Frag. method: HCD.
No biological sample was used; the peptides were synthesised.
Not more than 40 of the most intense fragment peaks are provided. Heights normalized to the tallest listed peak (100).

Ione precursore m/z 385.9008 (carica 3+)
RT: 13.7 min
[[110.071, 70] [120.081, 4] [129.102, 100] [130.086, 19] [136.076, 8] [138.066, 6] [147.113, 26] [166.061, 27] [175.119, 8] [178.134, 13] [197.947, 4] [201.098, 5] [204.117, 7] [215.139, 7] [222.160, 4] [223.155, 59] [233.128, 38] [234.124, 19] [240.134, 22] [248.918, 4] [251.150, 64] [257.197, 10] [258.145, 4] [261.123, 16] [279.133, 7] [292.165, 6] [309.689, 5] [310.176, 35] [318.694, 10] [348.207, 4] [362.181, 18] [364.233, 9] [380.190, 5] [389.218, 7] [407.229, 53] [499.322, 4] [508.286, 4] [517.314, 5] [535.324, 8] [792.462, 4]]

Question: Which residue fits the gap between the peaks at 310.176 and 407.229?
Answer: The residue matching the gap of 97.053 is proline (P), residue mass 97.053.

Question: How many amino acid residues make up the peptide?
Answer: 9 residues in total.

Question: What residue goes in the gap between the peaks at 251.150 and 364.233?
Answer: The gap comes to 113.083. The residue that fits is leucine or isoleucine (L/I), residue mass 113.084.

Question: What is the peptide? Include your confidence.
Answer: IHIEKKPYK, probability 0.99

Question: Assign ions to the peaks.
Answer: 129.102 (y1-H2O) | 110.071 (imm(H)) | 251.150 (b2) | 223.155 (a2) | 407.229 (y3) | 233.128 (internal-PY-CO) | 310.176 (y2) | 147.113 (y1) | 240.134 (internal-EK-H2O) | 130.086 (y1-NH3) | 362.181 (internal-HIE-H2O) | 261.123 (internal-PY) | 257.197 (internal-KK) | 364.233 (b3) | 136.076 (imm(Y)) | 535.324 (y4) | 389.218 (y3-H2O) | 204.117 (y3++) | 292.165 (y2-H2O) | 380.190 (internal-HIE) | 517.314 (y4-H2O) | 792.462 (y6) | 508.286 (internal-HIEK) | 499.322 (internal-IEKK) | 348.207 (y8+++) | 258.145 (internal-EK)